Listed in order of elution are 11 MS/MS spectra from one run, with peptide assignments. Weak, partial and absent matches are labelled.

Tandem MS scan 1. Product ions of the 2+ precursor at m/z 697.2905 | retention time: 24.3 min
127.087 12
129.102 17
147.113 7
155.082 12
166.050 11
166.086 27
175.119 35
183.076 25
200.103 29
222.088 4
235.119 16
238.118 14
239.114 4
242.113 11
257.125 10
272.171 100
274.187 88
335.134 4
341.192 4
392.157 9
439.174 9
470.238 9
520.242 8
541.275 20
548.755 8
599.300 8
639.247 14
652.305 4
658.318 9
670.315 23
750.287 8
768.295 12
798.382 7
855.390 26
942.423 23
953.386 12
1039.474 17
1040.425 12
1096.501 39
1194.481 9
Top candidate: AQGPSGQEAES(+79.97)PR (99%)
Intensity explained: 69%
Protein match: Protein bassoon (Bsn, O88737)
Organism: Mus musculus
Fragment ions:
* 127.087 = internal GP-CO
* 155.082 = internal GP
* 175.119 = y1
* 183.076 = b2-NH3
* 200.103 = b2
* 239.114 = b3-H2O
* 242.113 = internal GPS
* 257.125 = b3
* 272.171 = y2
* 341.192 = y3-H3PO4
* 439.174 = y3
* 470.238 = y4-H3PO4
* 520.242 = y10-H3PO4^2
* 541.275 = y5-H3PO4
* 548.755 = y11-H3PO4^2
* 639.247 = y5
* 670.315 = y6-H3PO4
* 750.287 = y6-H2O
* 768.295 = y6
* 798.382 = y7-H3PO4
* 855.390 = y8-H3PO4
* 942.423 = y9-H3PO4
* 953.386 = y8
* 1039.474 = y10-H3PO4
* 1040.425 = y9
* 1096.501 = y11-H3PO4
* 1194.481 = y11

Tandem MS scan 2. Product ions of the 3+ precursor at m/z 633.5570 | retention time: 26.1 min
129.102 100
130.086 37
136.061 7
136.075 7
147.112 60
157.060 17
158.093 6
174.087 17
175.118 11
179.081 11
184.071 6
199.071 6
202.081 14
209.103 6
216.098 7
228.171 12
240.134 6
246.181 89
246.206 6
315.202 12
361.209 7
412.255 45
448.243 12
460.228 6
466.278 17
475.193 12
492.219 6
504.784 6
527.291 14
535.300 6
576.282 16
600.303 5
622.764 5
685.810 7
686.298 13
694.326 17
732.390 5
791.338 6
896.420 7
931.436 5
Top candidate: NSQEDS(+79.97)EDS(+79.97)EEKDVK (80%) / NS(+79.97)QEDSEDS(+79.97)EEKDVK (5%)
Too few site-determining ions to place the modification firmly.
Protein match: Nuclear ubiquitous casein and cyclin-dependent kinase substrate 1 (Nucks1, Q80XU3)
Organism: Mus musculus
Fragment ions (first sequence):
* 129.102 = y1-H2O
* 130.086 = y1-NH3
* 147.112 = y1
* 174.087 = a2
* 184.071 = b2-H2O
* 202.081 = b2
* 228.171 = y2-H2O
* 246.181 = y2
* 361.209 = y3
* 931.436 = y8-H3PO4

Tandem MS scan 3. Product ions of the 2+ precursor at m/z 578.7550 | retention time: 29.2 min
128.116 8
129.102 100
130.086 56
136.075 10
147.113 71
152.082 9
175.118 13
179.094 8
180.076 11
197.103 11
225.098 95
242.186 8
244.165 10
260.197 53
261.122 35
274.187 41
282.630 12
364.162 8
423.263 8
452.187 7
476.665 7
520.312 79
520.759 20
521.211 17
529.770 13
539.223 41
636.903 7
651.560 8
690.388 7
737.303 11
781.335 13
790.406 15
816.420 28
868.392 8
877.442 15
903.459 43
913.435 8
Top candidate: HSGSTS(+79.97)PYLK (80%) / HSGS(+79.97)TSPYLK (10%) / HSGST(+79.97)SPYLK (5%)
Too few site-determining ions to place the modification firmly.
Protein match: Serine/arginine repetitive matrix protein 2 (Srrm2, Q8BTI8)
Organism: Mus musculus
Fragment ions (first sequence):
* 129.102 = y1-H2O
* 130.086 = y1-NH3
* 136.075 = imm. Y
* 147.113 = y1
* 197.103 = a2
* 225.098 = b2
* 242.186 = y2-H2O
* 260.197 = y2
* 261.122 = internal PY
* 423.263 = y3
* 452.187 = b5-H2O
* 520.312 = y4
* 529.770 = parent-H3PO4^2
* 539.223 = b6-H3PO4
* 690.388 = y6-H3PO4

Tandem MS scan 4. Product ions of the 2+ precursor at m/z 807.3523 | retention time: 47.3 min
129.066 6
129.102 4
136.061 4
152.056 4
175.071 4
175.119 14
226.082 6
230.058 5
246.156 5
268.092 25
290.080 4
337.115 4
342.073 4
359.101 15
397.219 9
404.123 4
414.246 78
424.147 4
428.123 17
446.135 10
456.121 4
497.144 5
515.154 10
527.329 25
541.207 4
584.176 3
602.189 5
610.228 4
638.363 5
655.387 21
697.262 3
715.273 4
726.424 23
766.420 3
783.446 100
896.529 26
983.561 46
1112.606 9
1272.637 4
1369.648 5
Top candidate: SSS(+79.97)C(+57.02)ESLGAQLPAAR (90%) / SS(+79.97)SC(+57.02)ESLGAQLPAAR (5%)
Too few site-determining ions to place the modification firmly.
Intensity explained: 73%
Protein match: Phosphatidylinositol-3,5-bisphosphate 3-phosphatase MTMR2 (Mtmr2, Q9Z2D1)
Organism: Mus musculus
Fragment ions (first sequence):
* 129.066 = internal GA
* 175.071 = b2
* 175.119 = y1
* 246.156 = y2
* 290.080 = internal C(+57.02)E
* 342.073 = b3
* 397.219 = y4-NH3
* 404.123 = b4-H3PO4
* 414.246 = y4
* 527.329 = y5
* 638.363 = y6-NH3
* 655.387 = y6
* 726.424 = y7
* 766.420 = y8-NH3
* 783.446 = y8
* 896.529 = y9
* 983.561 = y10
* 1112.606 = y11
* 1272.637 = y12

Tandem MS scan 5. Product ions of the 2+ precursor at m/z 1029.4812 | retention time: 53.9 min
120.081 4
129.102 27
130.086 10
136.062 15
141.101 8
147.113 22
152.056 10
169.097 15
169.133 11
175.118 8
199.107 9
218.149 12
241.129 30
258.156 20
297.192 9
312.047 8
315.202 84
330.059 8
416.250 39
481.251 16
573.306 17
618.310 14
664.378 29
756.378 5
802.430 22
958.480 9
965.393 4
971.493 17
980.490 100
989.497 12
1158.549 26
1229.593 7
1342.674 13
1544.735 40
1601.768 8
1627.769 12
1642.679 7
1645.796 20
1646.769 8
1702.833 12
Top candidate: TRPGS(+79.97)FQSLSDALSDTPAK (50%) / TRPGSFQS(+79.97)LSDALSDTPAK (35%) / TRPGSFQSLS(+79.97)DALSDTPAK (15%)
Too few site-determining ions to place the modification firmly.
Protein match: Spermatogenesis-defective protein 39 homolog (Vipas39, Q8BGQ1)
Organism: Mus musculus
Fragment ions (first sequence):
* 120.081 = imm. F
* 129.102 = y1-H2O
* 130.086 = y1-NH3
* 141.101 = internal PA-CO
* 147.113 = y1
* 169.097 = internal PA
* 199.107 = internal TP
* 218.149 = y2
* 241.129 = b2-NH3
* 258.156 = b2
* 297.192 = y3-H2O
* 315.202 = y3
* 416.250 = y4
* 481.251 = b5-H3PO4
* 618.310 = y6
* 756.378 = b7-H3PO4
* 802.430 = y8
* 980.490 = parent-H3PO4^2
* 1158.549 = b11-H3PO4
* 1229.593 = b12-H3PO4
* 1342.674 = b13-H3PO4
* 1544.735 = b15-H3PO4
* 1702.833 = y17-H3PO4

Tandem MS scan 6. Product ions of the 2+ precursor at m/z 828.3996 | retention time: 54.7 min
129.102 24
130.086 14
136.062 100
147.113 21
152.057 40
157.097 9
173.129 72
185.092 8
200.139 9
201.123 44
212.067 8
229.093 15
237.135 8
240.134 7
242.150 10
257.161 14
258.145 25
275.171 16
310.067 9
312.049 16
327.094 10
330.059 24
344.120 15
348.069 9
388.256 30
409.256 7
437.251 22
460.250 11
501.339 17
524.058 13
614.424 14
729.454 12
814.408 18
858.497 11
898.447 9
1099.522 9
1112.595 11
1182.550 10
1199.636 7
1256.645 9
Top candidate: SLTGSGS(+79.97)QEDLLLQK (60%) / SLTGS(+79.97)GSQEDLLLQK (35%)
Too few site-determining ions to place the modification firmly.
Protein match: CDK5 regulatory subunit-associated protein 2 (Cdk5rap2, Q8K389)
Organism: Mus musculus
Fragment ions (first sequence):
* 129.102 = y1-H2O
* 130.086 = y1-NH3
* 147.113 = y1
* 173.129 = a2
* 201.123 = b2
* 242.150 = internal LQ
* 257.161 = y2-H2O
* 258.145 = y2-NH3
* 275.171 = y2
* 388.256 = y3
* 501.339 = y4
* 614.424 = y5
* 729.454 = y6
* 858.497 = y7
* 1112.595 = y10-H3PO4
* 1199.636 = y11-H3PO4
* 1256.645 = y12-H3PO4

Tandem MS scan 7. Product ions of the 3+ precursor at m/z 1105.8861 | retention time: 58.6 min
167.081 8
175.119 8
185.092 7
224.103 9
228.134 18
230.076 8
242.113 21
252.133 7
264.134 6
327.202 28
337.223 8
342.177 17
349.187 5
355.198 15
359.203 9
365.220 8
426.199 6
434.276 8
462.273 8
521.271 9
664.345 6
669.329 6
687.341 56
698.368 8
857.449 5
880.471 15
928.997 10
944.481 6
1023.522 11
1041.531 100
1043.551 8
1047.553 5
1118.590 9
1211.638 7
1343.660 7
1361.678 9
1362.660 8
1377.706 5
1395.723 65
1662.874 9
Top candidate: LNNLSPASHLASSS(+79.97)PPPGLPSGLPSGLPSGSPSR (55%) / LNNLSPASHLASS(+79.97)SPPPGLPSGLPSGLPSGSPSR (15%) / LNNLSPASHLAS(+79.97)SSPPPGLPSGLPSGLPSGSPSR (15%)
Too few site-determining ions to place the modification firmly.
Protein match: SRC kinase signaling inhibitor 1 (Srcin1, Q9QWI6)
Organism: Mus musculus
Fragment ions (first sequence):
* 167.081 = internal SP-H2O
* 175.119 = y1
* 185.092 = internal SP
* 224.103 = internal PSG-H2O
* 228.134 = b2
* 242.113 = internal PSG
* 252.133 = y5^2
* 342.177 = b3
* 349.187 = internal PPPG
* 355.198 = internal GLPS
* 359.203 = y3
* 365.220 = internal PPGL
* 426.199 = internal PSGSP
* 462.273 = internal PPPGL
* 521.271 = y11^2
* 669.329 = y7-H2O
* 687.341 = y7
* 698.368 = y15^2
* 857.449 = y9
* 880.471 = y19^2
* 928.997 = y20^2
* 944.481 = y10
* 1023.522 = y11-H2O
* 1041.531 = y11
* 1047.553 = b10
* 1118.590 = b11
* 1211.638 = y13
* 1361.678 = b14-H3PO4
* 1377.706 = y15-H2O
* 1395.723 = y15
* 1662.874 = y18

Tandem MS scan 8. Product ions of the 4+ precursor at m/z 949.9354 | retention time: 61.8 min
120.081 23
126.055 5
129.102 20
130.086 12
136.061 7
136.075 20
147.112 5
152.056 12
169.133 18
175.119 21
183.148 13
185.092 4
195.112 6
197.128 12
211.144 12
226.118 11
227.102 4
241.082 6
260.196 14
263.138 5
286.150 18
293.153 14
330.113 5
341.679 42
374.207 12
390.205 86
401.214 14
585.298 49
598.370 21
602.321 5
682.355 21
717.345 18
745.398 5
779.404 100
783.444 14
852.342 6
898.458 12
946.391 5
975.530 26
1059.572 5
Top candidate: RES(+79.97)KEQQEDSSATSFSDLPLYLDDPVPPPSPER (15%) / RESKEQQEDS(+79.97)SATSFSDLPLYLDDPVPPPSPER (10%) / RESKEQQEDSS(+79.97)ATSFSDLPLYLDDPVPPPSPER (10%) / RESKEQQEDSSATS(+79.97)FSDLPLYLDDPVPPPSPER (10%)
Too few site-determining ions to place the modification firmly.
Fragment ions (first sequence):
* 120.081 = imm. F
* 136.075 = imm. Y
* 169.133 = internal PV-CO
* 175.119 = y1
* 183.148 = internal LP-CO
* 185.092 = internal PS
* 195.112 = internal PP
* 197.128 = internal PV
* 211.144 = internal LP
* 227.102 = internal PE
* 286.150 = b2
* 293.153 = y5^2
* 341.679 = y6^2
* 374.207 = internal PLY
* 390.205 = y7^2
* 401.214 = y3
* 585.298 = y5
* 602.321 = internal PLYLD
* 682.355 = y6
* 717.345 = internal PLYLDD
* 779.404 = y7
* 975.530 = y9

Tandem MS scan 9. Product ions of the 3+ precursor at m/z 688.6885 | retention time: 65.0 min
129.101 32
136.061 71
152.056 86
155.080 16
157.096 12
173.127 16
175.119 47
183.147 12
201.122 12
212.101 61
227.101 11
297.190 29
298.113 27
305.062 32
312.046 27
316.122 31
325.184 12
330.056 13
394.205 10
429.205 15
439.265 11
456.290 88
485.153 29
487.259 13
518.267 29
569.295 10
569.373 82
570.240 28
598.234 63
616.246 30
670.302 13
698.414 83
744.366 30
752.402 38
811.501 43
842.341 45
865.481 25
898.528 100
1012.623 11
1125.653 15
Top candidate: HS(+79.97)PTLPEPGGLSLELPLAR (99%)
Intensity explained: 63%
Protein match: RNA-binding protein MEX3D (Mex3d, Q3UE17)
Organism: Mus musculus
Fragment ions:
* 155.080 = internal PG
* 173.127 = internal LS-CO
* 175.119 = y1
* 201.122 = internal LS
* 212.101 = internal PGG
* 227.101 = internal PE
* 305.062 = b2
* 325.184 = internal PGGL
* 439.265 = y4-NH3
* 456.290 = y4
* 485.153 = b4-H2O
* 518.267 = b5-H3PO4
* 569.373 = y5
* 598.234 = b5-H2O
* 616.246 = b5
* 698.414 = y6
* 744.366 = b7-H3PO4
* 811.501 = y7
* 842.341 = b7
* 898.528 = y8
* 1125.653 = y11

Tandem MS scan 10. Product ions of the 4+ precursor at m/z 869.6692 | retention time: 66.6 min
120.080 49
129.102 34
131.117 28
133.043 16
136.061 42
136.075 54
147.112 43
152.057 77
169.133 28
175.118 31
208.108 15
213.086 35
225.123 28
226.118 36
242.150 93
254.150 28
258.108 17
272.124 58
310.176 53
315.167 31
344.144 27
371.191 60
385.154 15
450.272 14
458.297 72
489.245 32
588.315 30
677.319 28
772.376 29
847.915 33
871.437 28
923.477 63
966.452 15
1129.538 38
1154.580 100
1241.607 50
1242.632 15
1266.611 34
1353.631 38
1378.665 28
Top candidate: LQELC(+57.02)APDSS(+79.97)PPGVVPVLSAHSPSVGSEYFIR (75%) / LQELC(+57.02)APDS(+79.97)SPPGVVPVLSAHSPSVGSEYFIR (15%)
Too few site-determining ions to place the modification firmly.
Protein match: Serine/threonine-protein kinase LMTK1 (Aatk, Q80YE4)
Organism: Mus musculus
Fragment ions (first sequence):
* 120.080 = imm. F
* 133.043 = imm. C(cam)
* 136.075 = imm. Y
* 175.118 = y1
* 225.123 = b2-NH3
* 242.150 = b2
* 254.150 = internal PGV
* 272.124 = internal SPS
* 371.191 = b3
* 450.272 = internal PPGVV
* 871.437 = y7
* 923.477 = y17^2
* 1154.580 = y10
* 1241.607 = y11
* 1266.611 = y24-NH3^2
* 1378.665 = y12

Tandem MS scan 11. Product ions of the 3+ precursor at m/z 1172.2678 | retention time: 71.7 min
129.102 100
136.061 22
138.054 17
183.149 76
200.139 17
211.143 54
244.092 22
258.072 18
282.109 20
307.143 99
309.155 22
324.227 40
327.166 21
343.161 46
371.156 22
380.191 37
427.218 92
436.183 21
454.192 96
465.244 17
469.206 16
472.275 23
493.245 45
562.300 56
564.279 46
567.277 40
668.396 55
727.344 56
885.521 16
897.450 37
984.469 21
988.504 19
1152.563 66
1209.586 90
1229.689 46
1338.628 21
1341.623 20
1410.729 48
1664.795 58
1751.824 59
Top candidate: KLPLTDPGPQS(+79.97)LPLLLSPTQEGPASGLYASVC(+57.02)K (85%)
Intensity explained: 69%
Protein match: Docking protein 3 (Dok3, Q9QZK7)
Organism: Mus musculus
Fragment ions:
* 129.102 = y1-H2O
* 183.149 = internal LP-CO
* 211.143 = internal LP
* 307.143 = y2
* 309.155 = internal PTQ-H2O
* 324.227 = internal LPL
* 327.166 = internal PTQ
* 371.156 = internal TDPG
* 380.191 = internal PGPQ
* 427.218 = internal PLTD
* 493.245 = y4
* 564.279 = y5
* 668.396 = b6
* 727.344 = y6
* 897.450 = y8
* 984.469 = y9
* 1152.563 = y11
* 1209.586 = y12
* 1229.689 = b12-H3PO4
* 1338.628 = y13
* 1664.795 = y16
* 1751.824 = y17

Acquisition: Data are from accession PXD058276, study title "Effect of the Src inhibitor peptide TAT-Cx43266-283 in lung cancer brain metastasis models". Sample source (organism): Mus musculus. The study tests whether the Src inhibitor peptide TAT-Cx43266-283 acts against lung cancer brain metastasis, using cancer stem cells from the murine LLC lung cancer line in vitro and as intracranial implants in immunocompetent mice. Phosphoproteomics of cells or brain tumour tissue was used to find signalling pathways changed by the peptide. Lysis in 8 M urea/HEPES with phosphatase inhibitors, reduction with DTT, alkylation with iodoacetamide, immobilized trypsin digestion, AssayMAP Bravo desalting and TiO2 phosphopeptide enrichment; LC-MS/MS on a Q Exactive. Experimental condition: extract: phosphopeptides (titanium dioxide enrichment). Proteins were digested with trypsin. Instrument: Q Exactive.